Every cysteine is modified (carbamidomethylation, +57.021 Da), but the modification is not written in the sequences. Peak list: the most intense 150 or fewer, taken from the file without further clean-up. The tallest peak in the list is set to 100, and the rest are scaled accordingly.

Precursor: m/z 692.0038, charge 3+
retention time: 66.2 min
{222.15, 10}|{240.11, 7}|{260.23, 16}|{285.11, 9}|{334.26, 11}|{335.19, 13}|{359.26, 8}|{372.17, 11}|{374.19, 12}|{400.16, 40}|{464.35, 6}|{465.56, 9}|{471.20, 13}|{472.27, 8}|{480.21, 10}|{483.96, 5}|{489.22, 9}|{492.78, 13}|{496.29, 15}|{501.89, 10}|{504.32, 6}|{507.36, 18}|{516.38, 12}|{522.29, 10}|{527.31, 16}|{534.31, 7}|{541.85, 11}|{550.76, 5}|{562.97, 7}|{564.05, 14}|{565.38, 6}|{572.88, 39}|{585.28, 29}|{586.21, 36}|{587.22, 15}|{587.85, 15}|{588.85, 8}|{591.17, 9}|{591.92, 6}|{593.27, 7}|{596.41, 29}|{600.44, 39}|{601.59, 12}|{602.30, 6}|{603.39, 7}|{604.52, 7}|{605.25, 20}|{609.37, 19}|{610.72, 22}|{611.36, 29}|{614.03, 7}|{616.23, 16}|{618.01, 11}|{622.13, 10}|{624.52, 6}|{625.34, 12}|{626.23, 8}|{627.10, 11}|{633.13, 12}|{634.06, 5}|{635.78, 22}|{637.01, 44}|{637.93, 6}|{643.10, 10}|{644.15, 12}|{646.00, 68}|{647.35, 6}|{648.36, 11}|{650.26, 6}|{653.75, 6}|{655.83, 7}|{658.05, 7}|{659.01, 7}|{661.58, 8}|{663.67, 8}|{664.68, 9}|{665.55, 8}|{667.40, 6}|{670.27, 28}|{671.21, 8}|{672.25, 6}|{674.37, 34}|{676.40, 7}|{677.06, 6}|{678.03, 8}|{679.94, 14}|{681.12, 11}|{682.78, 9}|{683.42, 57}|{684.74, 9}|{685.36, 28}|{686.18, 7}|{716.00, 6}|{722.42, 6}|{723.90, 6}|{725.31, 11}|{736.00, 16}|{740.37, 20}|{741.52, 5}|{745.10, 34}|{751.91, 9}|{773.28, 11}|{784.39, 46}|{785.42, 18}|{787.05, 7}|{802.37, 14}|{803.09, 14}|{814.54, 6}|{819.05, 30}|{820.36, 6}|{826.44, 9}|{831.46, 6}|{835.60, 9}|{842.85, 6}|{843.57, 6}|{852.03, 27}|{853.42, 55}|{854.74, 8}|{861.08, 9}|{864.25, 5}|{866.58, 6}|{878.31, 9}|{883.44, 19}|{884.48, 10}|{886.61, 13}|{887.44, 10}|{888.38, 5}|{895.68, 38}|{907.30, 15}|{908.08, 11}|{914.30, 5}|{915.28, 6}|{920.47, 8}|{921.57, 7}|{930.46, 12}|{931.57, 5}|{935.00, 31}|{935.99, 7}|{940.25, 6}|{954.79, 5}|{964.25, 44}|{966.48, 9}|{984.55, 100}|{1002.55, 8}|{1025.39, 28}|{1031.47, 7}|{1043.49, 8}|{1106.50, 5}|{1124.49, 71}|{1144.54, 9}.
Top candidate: M(+15.99)ISRTPEVTCVVVDVSHE
Confidence: near certain
Mods: oxidation on M1 | Formula: C86H144N24O31S2 | Backbone bonds with an ion: 12 of 17 | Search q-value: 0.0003 | Precursor neutral mass: 2072.990 Da | Order not fixed by the main ion series: M1-R4, P6-E7, H17-E18
Assignments:
* 285.11 = y2
* 372.17 = y3
* 471.20 = y4
* 586.21 = y5
* 685.36 = y6
* 784.39 = y7
* 883.44 = y8
* 1043.49 = y9
* 522.29 = y9++
* 1144.54 = y10
* 572.88 = y10++
* 504.32 = b4
* 605.25 = b5
* 831.46 = b7
* 930.46 = b8
* 1031.47 = b9
* 516.38 = b9++
* 596.41 = b10++
* 646.00 = b11++
* 745.10 = b13++
* 802.37 = b14++
* 852.03 = b15++
* 895.68 = b16++
* 964.25 = y17++ or b17++
* 587.22 = y5 iso1
* 686.18 = y6 iso1
* 785.42 = y7 iso1
* 884.48 = y8 iso1
* 931.57 = b8 iso1

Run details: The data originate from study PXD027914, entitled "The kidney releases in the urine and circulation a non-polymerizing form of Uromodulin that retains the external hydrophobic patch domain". The sample derives from Homo sapiens. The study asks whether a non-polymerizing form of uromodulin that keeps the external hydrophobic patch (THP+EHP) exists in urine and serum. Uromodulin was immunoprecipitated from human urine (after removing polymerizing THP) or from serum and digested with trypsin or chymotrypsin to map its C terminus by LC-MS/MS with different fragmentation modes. Recorded for this sample: method: Orbitrap Fusion Lumos, chymotrypsin digest, CID. Cleaved with chymotrypsin. Fragmentation = CID. Expect fragment mass errors of up to 0.5 m/z.